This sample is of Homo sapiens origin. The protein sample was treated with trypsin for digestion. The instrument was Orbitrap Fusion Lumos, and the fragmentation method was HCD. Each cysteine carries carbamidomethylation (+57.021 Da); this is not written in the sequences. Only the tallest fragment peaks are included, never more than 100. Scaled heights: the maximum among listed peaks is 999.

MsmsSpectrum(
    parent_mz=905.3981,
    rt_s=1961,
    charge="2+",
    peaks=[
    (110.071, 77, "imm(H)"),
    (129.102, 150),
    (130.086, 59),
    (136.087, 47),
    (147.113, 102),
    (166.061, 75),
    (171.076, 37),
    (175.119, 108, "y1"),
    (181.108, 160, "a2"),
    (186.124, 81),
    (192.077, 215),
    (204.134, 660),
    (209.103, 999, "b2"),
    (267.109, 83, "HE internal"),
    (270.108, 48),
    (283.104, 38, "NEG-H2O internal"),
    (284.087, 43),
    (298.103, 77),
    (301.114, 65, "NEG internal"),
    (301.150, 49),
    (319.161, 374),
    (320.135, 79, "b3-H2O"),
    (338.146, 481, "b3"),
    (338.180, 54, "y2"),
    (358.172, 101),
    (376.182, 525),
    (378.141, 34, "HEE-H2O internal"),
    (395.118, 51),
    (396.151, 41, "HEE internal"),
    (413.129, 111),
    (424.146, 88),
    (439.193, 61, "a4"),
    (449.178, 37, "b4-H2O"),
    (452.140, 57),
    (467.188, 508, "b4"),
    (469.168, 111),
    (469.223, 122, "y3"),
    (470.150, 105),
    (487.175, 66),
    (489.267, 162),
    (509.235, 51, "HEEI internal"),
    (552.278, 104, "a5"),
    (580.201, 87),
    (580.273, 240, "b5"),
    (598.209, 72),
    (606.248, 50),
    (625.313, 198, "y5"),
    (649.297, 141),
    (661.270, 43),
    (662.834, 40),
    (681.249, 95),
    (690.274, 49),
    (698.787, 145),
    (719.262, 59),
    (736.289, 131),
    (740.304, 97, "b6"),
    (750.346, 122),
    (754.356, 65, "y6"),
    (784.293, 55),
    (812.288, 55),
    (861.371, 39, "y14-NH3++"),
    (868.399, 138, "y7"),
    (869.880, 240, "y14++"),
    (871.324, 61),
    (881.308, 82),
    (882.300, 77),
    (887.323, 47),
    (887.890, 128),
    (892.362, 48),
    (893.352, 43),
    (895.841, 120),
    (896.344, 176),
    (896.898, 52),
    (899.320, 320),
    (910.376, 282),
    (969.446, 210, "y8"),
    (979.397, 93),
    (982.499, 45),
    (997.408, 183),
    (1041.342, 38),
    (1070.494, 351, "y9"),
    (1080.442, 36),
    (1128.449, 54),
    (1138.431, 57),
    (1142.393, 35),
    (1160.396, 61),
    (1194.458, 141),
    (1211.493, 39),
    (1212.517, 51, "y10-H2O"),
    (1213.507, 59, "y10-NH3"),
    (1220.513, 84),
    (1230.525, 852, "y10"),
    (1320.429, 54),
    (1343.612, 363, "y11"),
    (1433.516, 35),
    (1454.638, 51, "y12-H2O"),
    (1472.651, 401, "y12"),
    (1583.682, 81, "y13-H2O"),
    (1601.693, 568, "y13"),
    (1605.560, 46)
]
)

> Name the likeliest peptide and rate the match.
{"AHEEICTTNEGVMYR": "99%"}

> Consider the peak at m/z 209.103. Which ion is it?
m/z 209.103 is assigned as b2, that is, the first 2 residues (AH), charge 1+.

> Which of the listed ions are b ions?
b2, b3, b4, b5 and b6.

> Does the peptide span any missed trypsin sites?
Zero.

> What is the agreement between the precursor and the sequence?
Since the calculated m/z is 905.3984, the error works out to -0.3 ppm.